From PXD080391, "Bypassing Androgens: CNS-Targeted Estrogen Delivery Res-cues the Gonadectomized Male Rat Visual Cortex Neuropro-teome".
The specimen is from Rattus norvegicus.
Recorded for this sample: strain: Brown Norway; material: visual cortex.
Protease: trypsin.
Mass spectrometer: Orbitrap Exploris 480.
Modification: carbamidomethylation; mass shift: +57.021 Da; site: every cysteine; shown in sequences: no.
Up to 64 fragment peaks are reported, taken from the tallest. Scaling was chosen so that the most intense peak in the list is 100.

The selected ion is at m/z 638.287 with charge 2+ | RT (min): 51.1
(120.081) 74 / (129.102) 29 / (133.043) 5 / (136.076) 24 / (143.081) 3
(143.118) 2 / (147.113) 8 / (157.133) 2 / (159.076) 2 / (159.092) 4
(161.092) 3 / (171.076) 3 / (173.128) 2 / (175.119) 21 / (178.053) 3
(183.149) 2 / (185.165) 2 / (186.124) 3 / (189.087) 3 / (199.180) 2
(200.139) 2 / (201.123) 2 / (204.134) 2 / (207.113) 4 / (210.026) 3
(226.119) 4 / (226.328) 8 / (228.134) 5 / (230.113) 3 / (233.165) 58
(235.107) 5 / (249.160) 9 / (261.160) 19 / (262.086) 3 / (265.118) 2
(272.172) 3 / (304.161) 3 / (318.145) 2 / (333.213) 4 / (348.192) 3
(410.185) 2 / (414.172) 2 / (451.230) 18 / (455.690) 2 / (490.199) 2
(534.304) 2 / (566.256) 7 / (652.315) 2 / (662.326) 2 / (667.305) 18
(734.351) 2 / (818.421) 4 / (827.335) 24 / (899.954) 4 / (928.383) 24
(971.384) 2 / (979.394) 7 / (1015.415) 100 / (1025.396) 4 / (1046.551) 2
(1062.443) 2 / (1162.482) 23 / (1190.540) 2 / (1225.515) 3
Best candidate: IFSTCTDFER - 0.99
PTMs: only the fixed ones; Chemical formula: C55H82N14O19S; Monoisotopic mass: 1274.5601 Da; Intensity explained: 70%; From protein: Auxilin (Dnajc6, A0A8I6AMT9); Protein positions: 319-328; Organism: Rattus norvegicus; Neutral mass: 1274.559 Da
Matched peaks: 1015.415: y8, 120.081: imm(F), 233.165: a2, 928.383: y7, 827.335: y6, 1162.482: y9, 175.119: y1, 261.160: b2, 451.230: y3, 667.305: y5, 566.256: y4, 133.043: imm(C(cam)), 235.107: internal-FS, 207.113: internal-FS-CO, 171.076: internal-ST-H2O, 304.161: y2, 161.092: internal-ST-CO, 262.086: internal-TC, 348.192: b3, 189.087: internal-ST, 455.690: y7-H2O^2+, 414.172: y6^2+